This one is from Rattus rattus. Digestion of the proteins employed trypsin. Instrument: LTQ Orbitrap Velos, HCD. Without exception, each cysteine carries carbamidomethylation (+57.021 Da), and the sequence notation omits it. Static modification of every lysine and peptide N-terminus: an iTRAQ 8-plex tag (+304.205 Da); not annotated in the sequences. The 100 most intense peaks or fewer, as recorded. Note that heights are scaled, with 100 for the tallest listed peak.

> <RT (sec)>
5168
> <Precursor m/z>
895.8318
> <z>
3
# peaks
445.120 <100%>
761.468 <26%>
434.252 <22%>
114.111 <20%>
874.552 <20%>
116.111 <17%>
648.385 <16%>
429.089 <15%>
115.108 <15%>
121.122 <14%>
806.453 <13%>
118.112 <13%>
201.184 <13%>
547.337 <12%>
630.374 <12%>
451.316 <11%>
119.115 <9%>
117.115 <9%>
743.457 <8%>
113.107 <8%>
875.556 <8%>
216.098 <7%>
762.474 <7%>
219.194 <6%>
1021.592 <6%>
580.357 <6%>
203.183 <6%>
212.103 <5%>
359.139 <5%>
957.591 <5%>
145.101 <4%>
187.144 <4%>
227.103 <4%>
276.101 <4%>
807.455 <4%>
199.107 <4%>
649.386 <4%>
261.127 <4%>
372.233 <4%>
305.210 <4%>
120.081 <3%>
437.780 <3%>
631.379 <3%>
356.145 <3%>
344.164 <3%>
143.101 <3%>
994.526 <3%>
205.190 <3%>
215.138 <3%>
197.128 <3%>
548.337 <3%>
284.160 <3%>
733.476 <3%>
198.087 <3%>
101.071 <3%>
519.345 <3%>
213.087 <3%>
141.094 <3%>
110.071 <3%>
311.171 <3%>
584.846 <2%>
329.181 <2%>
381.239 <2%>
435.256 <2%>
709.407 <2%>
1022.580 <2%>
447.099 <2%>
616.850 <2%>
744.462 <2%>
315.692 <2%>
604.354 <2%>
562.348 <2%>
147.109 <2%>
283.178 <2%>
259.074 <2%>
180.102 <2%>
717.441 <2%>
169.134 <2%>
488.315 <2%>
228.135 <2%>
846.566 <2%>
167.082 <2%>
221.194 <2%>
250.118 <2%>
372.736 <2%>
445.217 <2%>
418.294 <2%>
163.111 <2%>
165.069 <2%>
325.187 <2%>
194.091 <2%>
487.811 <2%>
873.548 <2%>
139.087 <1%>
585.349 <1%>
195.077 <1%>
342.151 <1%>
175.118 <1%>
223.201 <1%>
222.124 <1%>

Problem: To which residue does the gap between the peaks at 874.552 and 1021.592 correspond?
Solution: The distance between the peaks is 147.040, which fits the residue mass of methionine (M) with oxidation, 147.035.

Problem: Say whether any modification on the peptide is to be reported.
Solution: Yes, the following: oxidation on M6.

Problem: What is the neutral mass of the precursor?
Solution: The m/z less the proton mass (1.00728), all multiplied by 3, is 2684.474 Da.

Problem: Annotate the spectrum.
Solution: 451.316: y1 +K; 580.357: y2 +E; 709.407: y3 +E; 806.453: y4 +P; 994.526: y6 +ST; 434.252: b1 +E; 547.337: b2 +I; 648.385: b3 +T; 761.468: b4 +L; 874.552: b5 +L; 1021.592: b6 +M[Oxidation]; 562.348: y2-H2O; 630.374: b3-H2O; 743.457: b4-H2O; 957.591: b6-CH4SO; 519.345: a2; 733.476: a4; 846.566: a5; 311.171: TLN-H2O internal; 329.181: TLN internal; 356.145: PEE internal; 101.071: Imm-Q; 305.210: cleaved tag; 113.107: tag reporter; 114.111: tag reporter; 115.108: tag reporter; 116.111: tag reporter; 117.115: tag reporter; 118.112: tag reporter; 119.115: tag reporter; 121.122: tag reporter; 435.256: b1 isotope; 548.337: b2 isotope; 631.379: b3-H2O isotope; 649.386: b3 isotope; 744.462: b4-H2O isotope; 762.474: b4 isotope; 807.455: y4 isotope; 875.556: b5 isotope; 1022.580: b6 isotope

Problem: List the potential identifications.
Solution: EITLLM[Oxidation]QTLNTLSTPEEK
Match probability: 0.99

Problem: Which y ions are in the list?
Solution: y1, y2, y3, y4 and y6.

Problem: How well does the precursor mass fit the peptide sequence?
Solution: The mass error is -1.2 ppm, as the calculated m/z is 895.8329.